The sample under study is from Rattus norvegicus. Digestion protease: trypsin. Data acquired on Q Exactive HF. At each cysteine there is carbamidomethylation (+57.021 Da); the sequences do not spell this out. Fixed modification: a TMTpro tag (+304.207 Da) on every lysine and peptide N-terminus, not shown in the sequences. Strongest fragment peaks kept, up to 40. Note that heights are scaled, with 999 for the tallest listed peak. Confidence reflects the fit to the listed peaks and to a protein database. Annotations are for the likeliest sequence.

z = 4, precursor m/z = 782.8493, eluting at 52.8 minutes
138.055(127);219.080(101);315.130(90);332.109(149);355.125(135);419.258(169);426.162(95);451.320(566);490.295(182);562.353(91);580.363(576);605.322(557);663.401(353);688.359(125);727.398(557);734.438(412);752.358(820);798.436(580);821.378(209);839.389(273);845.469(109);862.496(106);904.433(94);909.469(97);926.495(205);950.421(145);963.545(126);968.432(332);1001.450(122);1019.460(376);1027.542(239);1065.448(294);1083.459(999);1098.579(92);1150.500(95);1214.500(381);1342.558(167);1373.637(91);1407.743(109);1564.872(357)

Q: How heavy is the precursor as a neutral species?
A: 3127.368 Da; that is (m/z − 1.00728) times 4.

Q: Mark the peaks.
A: 451.320 -> y1, 580.363 -> y2, 727.398 -> y3, 798.436 -> y4, 926.495 -> y5, 1027.542 -> y6, 1098.579 -> y7, 1373.637 -> y9, 419.258 -> b1, 490.295 -> b2, 605.322 -> b3, 752.358 -> b4, 839.389 -> b5, 968.432 -> b6, 1083.459 -> b7, 1214.500 -> b8, 1342.558 -> b9, 562.353 -> y2-H2O, 663.401 -> y3-CH4SO, 734.438 -> y4-CH4SO, 862.496 -> y5-CH4SO, 909.469 -> y5-NH3, 963.545 -> y6-CH4SO, 688.359 -> b4-CH4SO, 821.378 -> b5-H2O, 904.433 -> b6-CH4SO, 950.421 -> b6-H2O, 1019.460 -> b7-CH4SO, 1065.448 -> b7-H2O, 1150.500 -> b8-CH4SO, 219.080 -> AM[+15.9949] internal, 315.130 -> QDA internal, 332.109 -> SED internal

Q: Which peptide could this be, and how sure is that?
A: NADM[+15.9949]SEDMQQDAVDCATQAM[+15.9949]EK (prob. 99%)

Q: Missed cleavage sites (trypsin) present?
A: No.